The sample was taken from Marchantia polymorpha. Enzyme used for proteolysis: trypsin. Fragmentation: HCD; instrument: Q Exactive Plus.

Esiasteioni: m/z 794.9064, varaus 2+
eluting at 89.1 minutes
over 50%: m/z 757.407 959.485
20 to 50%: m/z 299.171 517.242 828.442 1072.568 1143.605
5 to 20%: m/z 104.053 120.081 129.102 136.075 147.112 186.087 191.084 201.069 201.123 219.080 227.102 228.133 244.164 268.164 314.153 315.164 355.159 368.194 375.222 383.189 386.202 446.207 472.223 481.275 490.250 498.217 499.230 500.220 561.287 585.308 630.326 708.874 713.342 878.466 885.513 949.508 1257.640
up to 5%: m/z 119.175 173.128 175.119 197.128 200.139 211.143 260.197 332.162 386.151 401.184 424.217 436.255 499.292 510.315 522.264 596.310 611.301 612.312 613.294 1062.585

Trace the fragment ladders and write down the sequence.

In neutral form, the 2+ precursor at m/z 794.9064 has a mass of 1587.798 Da.

Here is the y series, read from the C-terminus and starting from water plus a proton (19.018):
y1 147.112: +128.094 = K
y2 260.197: +113.085 = L/I
y3 375.222: +115.025 = D
y4 490.250: +115.028 = D
y5 561.287: +71.037 = A
y7 757.407: +196.120 = tentatively P + V, order unknown
y8 828.442: +71.035 = A
y9 959.485: +131.043 = M
y10 1072.568: +113.083 = L/I
y11 1143.605: +71.037 = A
y12 1257.640: +114.035 = N
The gap from the last y ion to the whole peptide (MH+) is 331.17, which corresponds to an unresolved gap

Start at 1.007 (a proton) and follow the b series from the N-terminus:
b2 219.080: +218.073 = tentatively A + M(+15.99), or M + S, order unknown
b3 332.162: +113.082 = L/I
b4 446.207: +114.045 = N
b5 517.242: +71.035 = A
b6 630.326: +113.084 = L/I

From these steps alone: (218.073 Da)LNALMA(196.120 Da)ADDLK. Read L as L or I.

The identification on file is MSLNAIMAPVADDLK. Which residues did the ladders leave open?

MS weighs 218.073, for the gap of 218.073.
PV weighs 196.121, for the gap of 196.120.
Peptide mass: 1587.800 Da (calculated).

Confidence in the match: 99%
Fragment annotation: 104.053 -> M immonium, 129.102 -> y1-H2O+, 147.112 -> y1+, 173.128 -> internal-SL-CO, 186.087 -> internal-NA, 191.084 -> a2+, 197.128 -> internal-PV, 200.139 -> internal-LN-CO, 201.069 -> b2-H2O+, 201.123 -> internal-SL, 219.080 -> b2+, 228.133 -> internal-LN, 260.197 -> y2+, 268.164 -> internal-APV, 299.171 -> internal-LNA, 314.153 -> b3-H2O+, 315.164 -> internal-SLN, 332.162 -> b3+, 375.222 -> y3+, 383.189 -> internal-PVAD, 386.202 -> internal-SLNA, 446.207 -> b4+, 490.250 -> y4+, 498.217 -> internal-PVADD, 499.230 -> b5-H2O+, 500.220 -> b5-NH3+, 517.242 -> b5+, 561.287 -> y5+, 611.301 -> internal-PVADDL, 612.312 -> b6-H2O+, 613.294 -> b6-NH3+, 630.326 -> b6+, 757.407 -> y7+, 828.442 -> y8+, 959.485 -> y9+, 1072.568 -> y10+, 1143.605 -> y11+, 1257.640 -> y12+